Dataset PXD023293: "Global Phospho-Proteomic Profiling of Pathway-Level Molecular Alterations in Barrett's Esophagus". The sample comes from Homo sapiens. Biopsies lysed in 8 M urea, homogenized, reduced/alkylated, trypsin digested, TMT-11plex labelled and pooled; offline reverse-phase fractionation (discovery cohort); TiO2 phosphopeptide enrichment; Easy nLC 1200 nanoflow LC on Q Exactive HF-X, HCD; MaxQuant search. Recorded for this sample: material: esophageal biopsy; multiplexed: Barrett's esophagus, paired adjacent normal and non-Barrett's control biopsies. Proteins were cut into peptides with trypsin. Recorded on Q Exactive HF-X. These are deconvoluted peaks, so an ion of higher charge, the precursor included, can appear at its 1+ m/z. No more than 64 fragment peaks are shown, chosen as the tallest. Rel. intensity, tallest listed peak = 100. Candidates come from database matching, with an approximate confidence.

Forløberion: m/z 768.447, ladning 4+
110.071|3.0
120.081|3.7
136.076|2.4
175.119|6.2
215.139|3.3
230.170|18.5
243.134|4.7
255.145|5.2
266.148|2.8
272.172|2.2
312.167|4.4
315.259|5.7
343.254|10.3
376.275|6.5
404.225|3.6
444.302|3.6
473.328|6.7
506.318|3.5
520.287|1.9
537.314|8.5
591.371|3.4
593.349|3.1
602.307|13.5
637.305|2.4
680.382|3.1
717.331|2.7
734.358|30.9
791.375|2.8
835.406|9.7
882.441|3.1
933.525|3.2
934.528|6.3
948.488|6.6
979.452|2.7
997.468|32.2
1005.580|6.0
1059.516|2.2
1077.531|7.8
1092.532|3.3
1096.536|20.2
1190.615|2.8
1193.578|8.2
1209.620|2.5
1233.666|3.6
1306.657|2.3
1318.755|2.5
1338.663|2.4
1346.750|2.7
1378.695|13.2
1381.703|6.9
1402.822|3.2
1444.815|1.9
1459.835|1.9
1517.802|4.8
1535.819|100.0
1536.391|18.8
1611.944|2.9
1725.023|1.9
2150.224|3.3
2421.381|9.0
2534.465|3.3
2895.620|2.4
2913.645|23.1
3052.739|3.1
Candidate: (tmt)-AMTK(tmt)DNNLLGK(tmt)FELTGIPPAPR [fairly high, 90%]
Mods: a TMT 6/10/11-plex tag on the N-terminus, a TMT 6/10/11-plex tag on K4 and a TMT 6/10/11-plex tag on K11
Theoretical neutral mass: 3069.7617 Da
Cleavages seen: 9 of 21
Protein: Heat shock cognate 71 kDa protein (HSPA8, P11142)
Position in protein: 448-469
Residues the ladder does not order: A1-D5, G10-E13, L14-G16, P18-A20
Annotated peaks: y1 175.119, y2 272.172, y5 537.314, y13 1611.944, y14 1725.023, b5 1005.580, b7 1233.666, b8 1346.750, b9 1459.835, b13 2150.224, b16 2421.381, b17 2534.465, y2-NH3 255.145, y5-NH3 520.287, a8 1318.755, F immonium 120.081, tag ion 230.170